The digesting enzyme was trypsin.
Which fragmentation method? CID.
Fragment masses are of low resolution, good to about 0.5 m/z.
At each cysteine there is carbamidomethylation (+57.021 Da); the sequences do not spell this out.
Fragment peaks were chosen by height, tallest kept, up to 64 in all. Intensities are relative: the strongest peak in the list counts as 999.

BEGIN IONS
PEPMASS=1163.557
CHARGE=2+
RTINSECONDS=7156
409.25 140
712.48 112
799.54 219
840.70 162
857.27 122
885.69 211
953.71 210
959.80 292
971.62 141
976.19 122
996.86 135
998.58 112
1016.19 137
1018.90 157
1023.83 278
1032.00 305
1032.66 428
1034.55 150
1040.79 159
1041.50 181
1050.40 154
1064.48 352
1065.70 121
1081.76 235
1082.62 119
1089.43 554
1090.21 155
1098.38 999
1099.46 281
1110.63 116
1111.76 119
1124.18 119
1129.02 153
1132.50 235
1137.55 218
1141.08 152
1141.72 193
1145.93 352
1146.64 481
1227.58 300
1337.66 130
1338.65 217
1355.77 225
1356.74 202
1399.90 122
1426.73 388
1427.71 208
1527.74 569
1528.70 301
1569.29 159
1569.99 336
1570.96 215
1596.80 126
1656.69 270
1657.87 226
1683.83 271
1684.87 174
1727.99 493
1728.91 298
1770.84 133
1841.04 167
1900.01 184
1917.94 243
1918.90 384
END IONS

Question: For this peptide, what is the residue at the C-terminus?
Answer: It is leucine or isoleucine (L/I).

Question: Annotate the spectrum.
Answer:
y3+ +YNL	409.25
y9+	1064.48
y10+ +Y	1227.58
y11+ +Q	1355.77
y12+ +A	1426.73
y13+ +T	1527.74
y14+ +E	1656.69
y15+ +A	1727.99
y16+ +L	1841.04
b7+	799.54
b9+ +TA	971.62
b12+ +QYH	1399.90
b14+ +GI	1569.99
b15+ +N	1683.83
b16+ +S	1770.84
b17+ +F	1917.94
y11-H2O+	1337.66
y11-NH3+	1338.65
y17-H2O++	976.19
b17-H2O+	1900.01
b19++ or y19-H2O++	1098.38
y11+ 13C	1356.74
y12+ 13C	1427.71
y13+ 13C	1528.70
b14+ 13C	1570.96
y14+ 13C	1657.87
b15+ 13C	1684.87
y15+ 13C	1728.91

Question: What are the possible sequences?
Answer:
1) IEDQLAETAQYHGINSFYNL, near certain

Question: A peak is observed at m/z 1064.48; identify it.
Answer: At m/z 1064.48 the ion is y9+, which denotes the last 9 residues (HGINSFYNL), charge 1+.

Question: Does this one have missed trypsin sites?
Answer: None.

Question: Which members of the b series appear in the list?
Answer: b7, b9, b12, b14, b15, b16 and b17.

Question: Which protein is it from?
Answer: Enolase (eno, P37869), residues 409 to 428.